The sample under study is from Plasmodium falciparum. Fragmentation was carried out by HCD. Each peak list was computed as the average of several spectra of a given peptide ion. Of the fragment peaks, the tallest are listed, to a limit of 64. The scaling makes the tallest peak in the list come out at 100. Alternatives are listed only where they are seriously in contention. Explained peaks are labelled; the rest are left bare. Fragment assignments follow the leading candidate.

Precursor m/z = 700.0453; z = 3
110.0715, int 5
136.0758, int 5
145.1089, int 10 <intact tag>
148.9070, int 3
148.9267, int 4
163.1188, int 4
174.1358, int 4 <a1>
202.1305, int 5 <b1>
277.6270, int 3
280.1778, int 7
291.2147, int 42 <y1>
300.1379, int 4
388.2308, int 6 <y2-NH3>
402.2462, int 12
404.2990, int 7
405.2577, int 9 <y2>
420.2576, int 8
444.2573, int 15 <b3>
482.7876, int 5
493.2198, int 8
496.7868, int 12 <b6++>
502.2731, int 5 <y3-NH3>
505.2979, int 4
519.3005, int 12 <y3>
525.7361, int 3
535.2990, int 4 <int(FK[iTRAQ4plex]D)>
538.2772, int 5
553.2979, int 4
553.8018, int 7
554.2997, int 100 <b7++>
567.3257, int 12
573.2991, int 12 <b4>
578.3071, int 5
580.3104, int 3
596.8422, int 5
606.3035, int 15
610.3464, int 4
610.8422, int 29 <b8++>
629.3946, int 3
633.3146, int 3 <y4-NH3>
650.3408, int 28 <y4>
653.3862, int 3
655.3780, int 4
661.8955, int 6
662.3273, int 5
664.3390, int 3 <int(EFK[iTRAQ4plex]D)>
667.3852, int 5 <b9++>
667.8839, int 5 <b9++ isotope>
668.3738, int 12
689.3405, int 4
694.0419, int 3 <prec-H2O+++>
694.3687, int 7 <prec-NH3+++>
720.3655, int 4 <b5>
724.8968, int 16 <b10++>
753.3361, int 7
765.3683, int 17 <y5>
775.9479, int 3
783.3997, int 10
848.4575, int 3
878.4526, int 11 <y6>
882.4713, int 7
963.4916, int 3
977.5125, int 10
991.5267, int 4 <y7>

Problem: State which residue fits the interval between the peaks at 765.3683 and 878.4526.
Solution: For a gap of 113.0843, the match is leucine or isoleucine (L/I), with residue mass 113.0841.

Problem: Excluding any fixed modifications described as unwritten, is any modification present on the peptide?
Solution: Yes, record an iTRAQ 4-plex tag on the N-terminus, an iTRAQ 4-plex tag on K6 and an iTRAQ 4-plex tag on K14.

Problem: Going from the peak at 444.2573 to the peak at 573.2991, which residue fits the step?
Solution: The gap is 129.0418, which matches glutamate (E), residue mass 129.0426.

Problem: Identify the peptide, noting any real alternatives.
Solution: [iTRAQ4plex]-GIEEFK[iTRAQ4plex]DIIDMNNK[iTRAQ4plex]
Chance of being right: 0.99
Runners-up: none found

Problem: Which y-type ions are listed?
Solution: y1, y2, y3, y4, y5, y6 and y7.

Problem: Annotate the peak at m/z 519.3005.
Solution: mz=519.3005; ion=y3; description=the last 3 residues (NNK), charge 1+

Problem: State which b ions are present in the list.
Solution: b1, b3, b4, b5, b6, b7, b8, b9 and b10.